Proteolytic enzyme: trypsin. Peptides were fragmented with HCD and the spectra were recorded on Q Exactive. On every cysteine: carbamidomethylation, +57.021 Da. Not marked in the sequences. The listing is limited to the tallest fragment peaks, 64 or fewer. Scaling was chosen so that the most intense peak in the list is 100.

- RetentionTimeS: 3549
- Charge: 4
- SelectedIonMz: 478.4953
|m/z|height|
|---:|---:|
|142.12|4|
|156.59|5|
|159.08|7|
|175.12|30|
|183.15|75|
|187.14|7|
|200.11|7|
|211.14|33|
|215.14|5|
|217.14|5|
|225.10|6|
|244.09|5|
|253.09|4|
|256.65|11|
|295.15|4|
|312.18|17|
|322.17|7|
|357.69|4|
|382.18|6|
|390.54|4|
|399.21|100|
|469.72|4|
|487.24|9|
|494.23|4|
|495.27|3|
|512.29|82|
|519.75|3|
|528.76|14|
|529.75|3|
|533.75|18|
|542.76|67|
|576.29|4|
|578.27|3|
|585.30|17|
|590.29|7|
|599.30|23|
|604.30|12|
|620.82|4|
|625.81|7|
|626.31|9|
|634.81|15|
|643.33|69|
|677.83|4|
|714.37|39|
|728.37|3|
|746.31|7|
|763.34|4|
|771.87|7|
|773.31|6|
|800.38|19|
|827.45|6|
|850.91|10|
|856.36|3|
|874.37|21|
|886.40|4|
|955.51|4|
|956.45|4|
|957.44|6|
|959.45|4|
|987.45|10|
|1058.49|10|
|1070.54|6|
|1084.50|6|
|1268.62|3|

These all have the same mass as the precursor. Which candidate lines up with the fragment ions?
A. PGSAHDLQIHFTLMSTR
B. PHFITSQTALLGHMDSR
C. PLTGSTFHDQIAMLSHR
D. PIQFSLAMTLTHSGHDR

Best fit: C

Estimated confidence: 0.99
Matched peaks: 156.59 [y2^2+], 159.08 [TG internal], 175.12 [y1], 183.15 [a2], 187.14 [LT-28 internal], 200.11 [y3^2+], 211.14 [b2], 215.14 [LT internal], 225.10 [SH internal], 244.09 [DQ internal], 253.09 [HD internal], 256.65 [y4^2+], 295.15 [y2-17], 312.18 [y2], 322.17 [y5^2+], 357.69 [y6^2+], 382.18 [y3-17], 399.21 [y3], 469.72 [b9-18^2+], 495.27 [y4-17], 512.29 [y4], 533.75 [b10-18^2+], 542.76 [b10^2+], 590.29 [b11-18^2+], 599.30 [b11^2+], 604.30 [y10^2+], 625.81 [b12-18^2+], 626.31 [y5-17], 634.81 [b12^2+], 643.33 [y5], 677.83 [y11^2+], 714.37 [y6], 771.87 [y13^2+], 800.38 [b15^2+], 827.45 [y7], 850.91 [y15^2+], 955.51 [y8], 956.45 [b9], 1070.54 [y9], 1084.50 [b10], 1268.62 [b12]